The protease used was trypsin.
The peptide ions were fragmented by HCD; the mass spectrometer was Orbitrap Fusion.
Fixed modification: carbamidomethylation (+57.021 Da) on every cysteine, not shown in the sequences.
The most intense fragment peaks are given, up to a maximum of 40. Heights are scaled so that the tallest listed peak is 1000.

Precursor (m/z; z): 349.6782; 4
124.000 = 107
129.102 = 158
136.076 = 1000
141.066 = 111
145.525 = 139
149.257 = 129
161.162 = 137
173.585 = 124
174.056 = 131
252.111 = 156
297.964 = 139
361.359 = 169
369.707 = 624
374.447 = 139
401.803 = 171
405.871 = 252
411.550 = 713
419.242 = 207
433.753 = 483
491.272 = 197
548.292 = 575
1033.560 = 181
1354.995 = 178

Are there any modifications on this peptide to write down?
None.

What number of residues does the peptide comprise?
It contains 10 residues.

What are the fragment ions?
419.242 y3, 369.707 y5²⁺, 433.753 y6²⁺, 491.272 y7²⁺, 548.292 y8²⁺, 411.550 y9³⁺, 252.111 internal-HN, 136.076 Imm-Y

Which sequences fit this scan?
YHNDKYRPFR, probability 99%

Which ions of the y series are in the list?
y3, y5, y6, y7, y8 and y9.